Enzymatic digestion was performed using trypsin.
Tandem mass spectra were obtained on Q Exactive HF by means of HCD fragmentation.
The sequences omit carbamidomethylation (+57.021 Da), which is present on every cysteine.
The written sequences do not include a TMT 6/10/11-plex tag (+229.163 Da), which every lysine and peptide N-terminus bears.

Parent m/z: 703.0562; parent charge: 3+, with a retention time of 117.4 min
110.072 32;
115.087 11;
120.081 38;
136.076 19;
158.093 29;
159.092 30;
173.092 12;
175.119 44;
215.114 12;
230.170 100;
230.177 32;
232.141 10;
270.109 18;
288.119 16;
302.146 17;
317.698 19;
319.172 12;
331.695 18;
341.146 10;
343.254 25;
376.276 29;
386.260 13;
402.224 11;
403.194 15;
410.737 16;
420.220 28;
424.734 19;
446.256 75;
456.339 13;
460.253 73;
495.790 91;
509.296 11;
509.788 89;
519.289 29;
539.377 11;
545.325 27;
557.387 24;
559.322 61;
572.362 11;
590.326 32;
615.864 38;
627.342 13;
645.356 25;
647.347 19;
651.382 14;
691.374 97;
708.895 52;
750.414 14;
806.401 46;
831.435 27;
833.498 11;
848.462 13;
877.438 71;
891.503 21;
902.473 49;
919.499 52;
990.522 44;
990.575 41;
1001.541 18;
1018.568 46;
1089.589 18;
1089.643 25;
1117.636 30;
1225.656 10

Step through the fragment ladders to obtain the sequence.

Charge 3+ and m/z 703.0562 put the neutral mass of the precursor at 2106.147 Da.

Starting from water plus a proton (19.018), the y series reads from the C-terminus:
y1 175.119: +156.101 = R
y2 232.141: +57.022 = G
y3 319.172: +87.031 = S
y4 420.220: +101.048 = T
y5 519.289: +99.069 = V
y6 590.326: +71.037 = A
y7 691.374: +101.048 = T
y8 806.401: +115.027 = D
y9 877.438: +71.037 = A
y10 990.522: +113.084 = L/I
y11 1089.589: +99.067 = V
Gap from the last y ion to MH+: 1017.57 = a stretch of undetermined residues

Take a proton (1.007) as the start and read the b series from the N-terminus:
b? 848.462: +847.455 = a stretch of undetermined residues
b? 919.499: +71.037 = A
b? 1018.568: +99.069 = V
b? 1117.636: +99.068 = V

Reading, N- to C-terminus: [847.455]AVVLADTAVTSGR (unresolved stretches are given as masses). Mass does not tell L from I, so L stands for either.

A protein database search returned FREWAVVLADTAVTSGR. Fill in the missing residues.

The gap of 847.455 is [TMT6plex]-FREW, calculated 847.454.
Calculated mass 2106.142 Da; observed 2106.147 Da.

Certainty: 99%
Identified fragments: imm F (120.081) | y1-NH3 (158.093) | imm W (159.092) | TA internal (173.092) | y1 (175.119) | y2-NH3 (215.114) | intact tag (230.170) | y2 (232.141) | ADT-H2O internal (270.109) | ADT internal (288.119) | y3-NH3 (302.146) | y3 (319.172) | b3++ (331.695) | y4-NH3 (403.194) | y4 (420.220) | b4++ (424.734) | b5++ (460.253) | b6++ (509.788) | y5 (519.289) | b7++ (559.322) | y6 (590.326) | b8++ (615.864) | b3-NH3 (645.356) | b9++ (651.382) | y7 (691.374) | b10++ (708.895) | b11-H2O++ (750.414) | y8 (806.401) | b4-NH3 (831.435) | b4 (848.462) | y9 (877.438) | a5 (891.503) | b5-NH3 (902.473) | b5 (919.499) | y10 (990.522) | a6 (990.575) | b6-NH3 (1001.541) | b6 (1018.568) | y11 (1089.589) | a7 (1089.643) | b7 (1117.636)